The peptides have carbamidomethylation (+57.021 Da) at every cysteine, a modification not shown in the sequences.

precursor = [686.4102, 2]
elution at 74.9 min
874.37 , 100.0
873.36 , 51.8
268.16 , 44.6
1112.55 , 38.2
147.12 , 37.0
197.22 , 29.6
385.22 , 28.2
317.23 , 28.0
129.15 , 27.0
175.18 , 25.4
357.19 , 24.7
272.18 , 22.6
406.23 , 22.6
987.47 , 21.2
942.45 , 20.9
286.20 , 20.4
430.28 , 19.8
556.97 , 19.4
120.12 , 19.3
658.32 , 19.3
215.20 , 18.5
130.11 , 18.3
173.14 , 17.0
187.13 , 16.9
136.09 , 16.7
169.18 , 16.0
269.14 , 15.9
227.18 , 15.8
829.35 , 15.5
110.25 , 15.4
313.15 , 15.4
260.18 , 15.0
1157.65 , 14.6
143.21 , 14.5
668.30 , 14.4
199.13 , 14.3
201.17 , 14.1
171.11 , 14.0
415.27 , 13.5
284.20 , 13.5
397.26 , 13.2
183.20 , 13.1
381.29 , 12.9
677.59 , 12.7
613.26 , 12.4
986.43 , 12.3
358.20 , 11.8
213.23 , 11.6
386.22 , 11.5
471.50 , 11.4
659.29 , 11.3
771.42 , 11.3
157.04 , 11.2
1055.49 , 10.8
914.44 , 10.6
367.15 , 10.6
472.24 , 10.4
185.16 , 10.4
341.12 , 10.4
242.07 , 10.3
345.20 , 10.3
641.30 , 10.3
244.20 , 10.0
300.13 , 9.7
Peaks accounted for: 147.12 (y_1+) | 260.18 (y_2+) | 317.23 (y_3+) | 430.28 (y_4+) | 381.29 (b_3+) | 641.30 (b_5+) | 829.35 (b_7+) | 942.45 (b_8+) | 1055.49 (b_9+) | 1112.55 (b_10+) | 242.07 (y_2-H2O+) | 300.13 (y_3-NH3+) | 129.15 (a_1+ or y_1-H2O+) | 613.26 (a_5+ or b_11++) | 677.59 (prec-H2O++) | 120.12 (imm F)
Peptide: RHSFISTLLGIK (0.99)
Modified residues: none
Explained intensity: 25%

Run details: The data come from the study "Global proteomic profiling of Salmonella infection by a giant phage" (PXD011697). The sample was sourced from Salmonella phage SPN3US. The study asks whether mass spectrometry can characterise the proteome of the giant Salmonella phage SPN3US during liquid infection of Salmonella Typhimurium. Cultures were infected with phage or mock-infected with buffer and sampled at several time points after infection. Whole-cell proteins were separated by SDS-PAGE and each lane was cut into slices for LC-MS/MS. Recorded for this sample: material: cells; medium: M9CA medium with glucose. Protein cleavage by trypsin. Tandem mass spectra were obtained on Orbitrap Fusion Lumos. Fragments were measured at unit resolution, so match them within 0.5 m/z.